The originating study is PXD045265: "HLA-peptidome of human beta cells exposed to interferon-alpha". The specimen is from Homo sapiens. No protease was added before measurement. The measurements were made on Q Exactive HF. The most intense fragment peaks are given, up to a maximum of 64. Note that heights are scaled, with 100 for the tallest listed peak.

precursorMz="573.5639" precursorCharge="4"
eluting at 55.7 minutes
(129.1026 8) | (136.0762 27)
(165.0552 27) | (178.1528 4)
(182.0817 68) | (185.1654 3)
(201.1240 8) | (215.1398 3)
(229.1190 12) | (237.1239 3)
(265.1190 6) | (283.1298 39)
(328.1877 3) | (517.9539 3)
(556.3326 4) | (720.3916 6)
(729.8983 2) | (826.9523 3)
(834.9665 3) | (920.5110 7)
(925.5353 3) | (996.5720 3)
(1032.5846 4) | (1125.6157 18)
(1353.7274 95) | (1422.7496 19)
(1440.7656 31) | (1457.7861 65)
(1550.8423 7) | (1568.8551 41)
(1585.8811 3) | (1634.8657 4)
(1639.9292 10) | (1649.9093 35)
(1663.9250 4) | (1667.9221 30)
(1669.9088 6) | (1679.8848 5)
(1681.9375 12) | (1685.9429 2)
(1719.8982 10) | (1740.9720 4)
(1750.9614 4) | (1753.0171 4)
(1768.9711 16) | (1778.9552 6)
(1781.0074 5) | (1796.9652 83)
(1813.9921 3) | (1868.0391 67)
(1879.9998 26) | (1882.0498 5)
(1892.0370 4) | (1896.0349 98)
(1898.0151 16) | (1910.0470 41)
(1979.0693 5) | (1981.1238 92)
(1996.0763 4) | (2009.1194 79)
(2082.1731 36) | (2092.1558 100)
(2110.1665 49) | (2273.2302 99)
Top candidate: KRRDQIQAELDSKVEVLTY, near certain, 99%
Monoisotopic mass: 2290.2281 Da | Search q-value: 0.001 | Residues whose order the peaks leave open: K1-D4, Q5-Q7, L10-D11
Annotated peaks: Imm-Y (136.0762), y1 (182.0817), LD-CO internal (201.1240), LT internal (215.1398), LD internal (229.1190), y2-H2O (265.1190), y2 (283.1298), VEV internal (328.1877), b4 (556.3326), y8-H2O (920.5110), b7 (925.5353), b8 (996.5720), b9 (1125.6157), b11 (1353.7274), b12-H2O (1422.7496), b12 (1440.7656), b13-H2O (1550.8423), b13 (1568.8551), a14 (1639.9292), b14-H2O (1649.9093), b14 (1667.9221), a15 (1768.9711), b15-H2O (1778.9552), b15 (1796.9652), a16 (1868.0391), b16 (1896.0349), a17 (1981.1238), b17 (2009.1194), a18 (2082.1731), b18-H2O (2092.1558), b18 (2110.1665)